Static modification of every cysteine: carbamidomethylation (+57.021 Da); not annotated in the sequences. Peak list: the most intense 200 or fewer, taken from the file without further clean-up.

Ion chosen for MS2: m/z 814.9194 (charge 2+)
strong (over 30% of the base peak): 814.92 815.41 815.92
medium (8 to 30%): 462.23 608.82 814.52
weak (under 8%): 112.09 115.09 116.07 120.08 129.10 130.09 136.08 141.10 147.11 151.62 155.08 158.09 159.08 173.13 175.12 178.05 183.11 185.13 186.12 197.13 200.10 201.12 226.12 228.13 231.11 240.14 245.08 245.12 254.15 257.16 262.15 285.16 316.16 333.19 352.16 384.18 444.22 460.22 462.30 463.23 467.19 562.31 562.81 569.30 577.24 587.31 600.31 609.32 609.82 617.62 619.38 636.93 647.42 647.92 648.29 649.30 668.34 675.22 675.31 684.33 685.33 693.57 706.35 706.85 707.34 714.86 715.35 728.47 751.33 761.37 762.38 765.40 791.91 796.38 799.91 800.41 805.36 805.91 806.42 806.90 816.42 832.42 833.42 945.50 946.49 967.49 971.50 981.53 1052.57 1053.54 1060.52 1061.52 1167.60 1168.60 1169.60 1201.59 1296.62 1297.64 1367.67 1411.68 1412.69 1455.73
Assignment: SLPDRDLALADEASR (prob. 99%)
Calculated monoisotopic mass: 1627.8166 Da
Precursor mass error: +4.7 ppm
Matched intensity: 86%
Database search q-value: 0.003
Order not shown by the fragments: S1-L2, P3-D4
Annotation:
  112.09 Imm-R-NH3
  158.09 y1-NH3
  159.08 internal AS
  173.13 a2
  175.12 y1
  183.11 b2-H2O
  185.13 internal LA
  201.12 b2
  245.08 internal DE
  245.12 y2-NH3
  262.15 y2
  316.16 y3-NH3
  333.19 y3
  444.22 y4-H2O
  462.23 y4
  463.23 y4 isotope
  569.30 b5
  577.24 y5
  600.31 y11-NH3++
  608.82 y11++
  609.32 y11++ isotope
  609.82 y11++ 2nd isotope
  648.29 y6
  649.30 y6 isotope
  684.33 b6
  685.33 b6 isotope
  706.35 y13-NH3++
  706.85 y13-NH3++ isotope
  707.34 y13-NH3++ 2nd isotope
  714.86 y13++
  761.37 y7
  762.38 y7 isotope
  805.91 prec-H2O++
  814.92 prec++
  815.41 prec++ isotope
  815.92 prec++ 2nd isotope
  816.42 prec++ 3rd isotope
  832.42 y8
  833.42 y8 isotope
  945.50 y9
  981.53 b9
  1052.57 b10
  1060.52 y10
  1061.52 y10 isotope
  1167.60 b11
  1168.60 b11 isotope
  1169.60 b11 2nd isotope
  1296.62 b12
  1297.64 b12 isotope
  1367.67 b13
  1411.68 y13-NH3
  1412.69 y13-NH3 isotope

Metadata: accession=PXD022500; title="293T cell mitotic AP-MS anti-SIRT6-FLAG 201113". The sample was taken from Homo sapiens. The study asks how SIRT6 and the anaphase-promoting complex (APC/C) regulate each other during mitosis. HEK293T cells stably expressing FLAG-tagged SIRT6 or an empty vector were arrested in mitosis with paclitaxel, and anti-FLAG immunoprecipitates were analysed by affinity purification mass spectrometry to find SIRT6 interaction partners. Sample conditions: strain: HEK293T; material: cells; treatment: paclitaxel (mitotic arrest); time: mitosis; medium: DMEM with 10% fetal bovine serum; extract: anti-FLAG immunoprecipitation, in-gel digest. Protease: trypsin. Instrument: Q Exactive HF (fragmentation by HCD).